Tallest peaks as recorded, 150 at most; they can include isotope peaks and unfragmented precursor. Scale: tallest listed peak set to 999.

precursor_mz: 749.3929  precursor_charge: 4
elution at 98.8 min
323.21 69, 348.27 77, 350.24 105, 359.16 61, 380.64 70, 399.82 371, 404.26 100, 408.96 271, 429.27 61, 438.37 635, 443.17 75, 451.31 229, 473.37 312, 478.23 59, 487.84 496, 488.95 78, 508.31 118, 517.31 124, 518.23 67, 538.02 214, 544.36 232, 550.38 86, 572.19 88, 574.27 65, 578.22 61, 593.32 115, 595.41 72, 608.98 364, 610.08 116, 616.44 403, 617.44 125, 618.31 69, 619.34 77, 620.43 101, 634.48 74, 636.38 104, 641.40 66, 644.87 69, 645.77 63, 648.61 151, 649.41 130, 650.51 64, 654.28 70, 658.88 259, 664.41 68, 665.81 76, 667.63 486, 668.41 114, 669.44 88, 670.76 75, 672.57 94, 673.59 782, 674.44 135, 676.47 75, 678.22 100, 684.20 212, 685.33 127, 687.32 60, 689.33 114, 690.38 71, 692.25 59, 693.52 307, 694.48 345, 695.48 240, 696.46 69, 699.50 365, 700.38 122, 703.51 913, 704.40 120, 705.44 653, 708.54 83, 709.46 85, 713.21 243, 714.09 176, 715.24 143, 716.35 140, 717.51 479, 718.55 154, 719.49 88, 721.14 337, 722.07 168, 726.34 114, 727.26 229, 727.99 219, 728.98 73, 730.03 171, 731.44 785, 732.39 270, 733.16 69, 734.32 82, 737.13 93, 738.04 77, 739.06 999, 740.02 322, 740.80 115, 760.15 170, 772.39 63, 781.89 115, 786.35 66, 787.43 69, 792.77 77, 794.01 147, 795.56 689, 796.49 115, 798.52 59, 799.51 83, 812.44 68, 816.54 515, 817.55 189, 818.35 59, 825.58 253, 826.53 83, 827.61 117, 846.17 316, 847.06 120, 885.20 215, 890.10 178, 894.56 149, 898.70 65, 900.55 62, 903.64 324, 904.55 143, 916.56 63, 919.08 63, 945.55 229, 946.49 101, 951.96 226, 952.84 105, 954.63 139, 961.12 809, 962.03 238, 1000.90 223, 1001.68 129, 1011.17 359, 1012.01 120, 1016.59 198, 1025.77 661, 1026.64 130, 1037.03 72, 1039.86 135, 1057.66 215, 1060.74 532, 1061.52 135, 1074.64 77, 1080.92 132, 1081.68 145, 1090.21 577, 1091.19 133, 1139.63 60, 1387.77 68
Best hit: [TMTpro]-VLVTVEEDDTIMEELVDN[Deamidated]HGK[TMTpro]
Confidence: 0.90
Molecular formula: C117[13C]14H214N26[15N]4O46S
Intensity explained: 45%
Backbone bonds with an ion: 19 of 20
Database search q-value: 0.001
Protein match: N-acetylneuraminate-9-phosphate synthase (NANS, Q9NR45)
Precursor neutral mass: 2993.542 Da
Order not shown by the fragments: D17-N18
Annotated peaks: 323.21 y3(2+), 404.26 b1, 438.37 y5(2+), 451.31 y1, 487.84 y6(2+), 508.31 y2, 517.31 b2, 608.98 y8(2+), 616.44 b3, 617.44 b3 isotope, 673.59 y9(2+), 694.48 b10-H2O(2+), 699.50 b4-H2O, 700.38 b4-H2O isotope, 703.51 b10(2+), 717.51 b4, 718.55 b4 isotope, 739.06 y10(2+), 795.56 y11(2+), 798.52 b5-H2O, 816.54 b5, 817.55 b5 isotope, 825.58 b12(2+), 846.17 y12(2+), 890.10 b13(2+), 903.64 y13(2+), 945.55 b6, 946.49 b6 isotope, 954.63 b14(2+), 961.12 y14(2+), 1011.17 b15(2+), 1025.77 y15(2+), 1060.74 b16(2+), 1074.64 b7, 1090.21 y16(2+), 1139.63 y17(2+), 1387.77 b10-H2O

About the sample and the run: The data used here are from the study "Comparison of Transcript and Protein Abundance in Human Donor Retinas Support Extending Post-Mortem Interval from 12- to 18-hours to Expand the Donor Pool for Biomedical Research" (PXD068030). Sample source (organism): Homo sapiens. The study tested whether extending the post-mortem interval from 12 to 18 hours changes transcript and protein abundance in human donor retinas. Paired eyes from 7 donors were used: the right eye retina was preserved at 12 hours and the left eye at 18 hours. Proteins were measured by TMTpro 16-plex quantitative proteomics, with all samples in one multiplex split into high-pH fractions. Digested with trypsin. For these measurements the instrument was Orbitrap Eclipse and fragmentation was done by CID. Fragment masses are of low resolution, good to about 0.5 m/z.